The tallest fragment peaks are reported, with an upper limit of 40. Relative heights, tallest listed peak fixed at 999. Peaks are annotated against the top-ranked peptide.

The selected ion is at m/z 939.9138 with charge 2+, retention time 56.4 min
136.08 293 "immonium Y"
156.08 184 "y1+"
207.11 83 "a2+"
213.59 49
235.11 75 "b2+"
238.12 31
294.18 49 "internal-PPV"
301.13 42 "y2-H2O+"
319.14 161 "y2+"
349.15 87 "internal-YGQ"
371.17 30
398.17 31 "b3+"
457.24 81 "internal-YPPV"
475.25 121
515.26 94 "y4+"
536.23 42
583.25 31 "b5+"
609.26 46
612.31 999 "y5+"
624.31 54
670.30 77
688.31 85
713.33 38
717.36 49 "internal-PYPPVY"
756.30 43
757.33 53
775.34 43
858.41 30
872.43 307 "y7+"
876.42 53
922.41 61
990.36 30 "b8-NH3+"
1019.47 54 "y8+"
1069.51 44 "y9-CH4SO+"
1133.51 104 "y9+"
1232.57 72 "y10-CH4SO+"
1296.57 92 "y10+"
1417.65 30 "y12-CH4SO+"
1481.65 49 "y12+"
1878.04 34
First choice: YAYGQYNM[+15.9949]PYPPVYH (prob. 0.99)
Modified residues: oxidation on M8
Chemical formula: C90H115N19O24S
Monoisotopic mass: 1877.8083 Da
Backbone bonds with an ion: 10 of 14
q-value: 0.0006
Protein match: Programmed cell death 6-interacting protein (PDCD6IP, Q8WUM4)
Residues whose order the peaks leave open: Y1-A2, G4-Q5, P9-Y10, P12-V13

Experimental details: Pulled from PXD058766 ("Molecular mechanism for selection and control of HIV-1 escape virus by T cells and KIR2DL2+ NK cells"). Species in the dataset: Homo sapiens and Human immunodeficiency virus 1. Sample conditions: strain: CD4.221-C*12:02; material: B lymphoblastoid cells; treatment: HIV-1 NL4-3 PolV472A infection; genotype: virus Pol V472A mutant; time: 3 days post infection; extract: HLA class I peptides (W6/32 immunoprecipitation); fraction: even fraction pool. No protease step here; the peptides were measured undigested. What were the spectra measured on? Q Exactive HF.